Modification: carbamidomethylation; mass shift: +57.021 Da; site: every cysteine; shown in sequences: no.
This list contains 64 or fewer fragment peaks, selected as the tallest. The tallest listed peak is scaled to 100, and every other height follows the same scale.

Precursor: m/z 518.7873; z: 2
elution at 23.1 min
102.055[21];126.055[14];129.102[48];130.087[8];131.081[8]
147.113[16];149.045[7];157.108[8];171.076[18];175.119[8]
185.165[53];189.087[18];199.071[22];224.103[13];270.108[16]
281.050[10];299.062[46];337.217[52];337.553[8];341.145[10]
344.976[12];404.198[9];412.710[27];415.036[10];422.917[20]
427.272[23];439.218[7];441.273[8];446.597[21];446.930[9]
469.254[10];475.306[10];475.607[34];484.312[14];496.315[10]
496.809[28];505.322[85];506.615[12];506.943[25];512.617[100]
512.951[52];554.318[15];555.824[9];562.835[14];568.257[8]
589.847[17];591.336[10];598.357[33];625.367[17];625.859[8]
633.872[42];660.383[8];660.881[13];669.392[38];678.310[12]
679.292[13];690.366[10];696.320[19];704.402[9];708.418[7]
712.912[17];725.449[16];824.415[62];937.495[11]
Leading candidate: VIKQEYEK
Certainty: confident, 99%
Matched intensity: 27%
Cleavages seen: 6 of 7
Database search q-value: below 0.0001
Species: Mus musculus
Observed mass: 1035.560 Da
Interpreted peaks: E immonium 102.055; y1-H2O 129.102; y1-NH3 130.087; y1 147.113; a2 185.165; y6-NH3 2+ 404.198; y6 2+ 412.710; y3 439.218; y7 2+ 469.254; y4 568.257; b5 598.357; y5-H2O 678.310; y5-NH3 679.292; y5 696.320; y6 824.415; y7 937.495

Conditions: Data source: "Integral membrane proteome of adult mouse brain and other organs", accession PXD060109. Biological source: Mus musculus. Recorded for this sample: genotype: wild type; material: kidney; extract: integral membrane fraction (carbonate-extracted); time: adult. Peptides were generated by digestion with trypsin.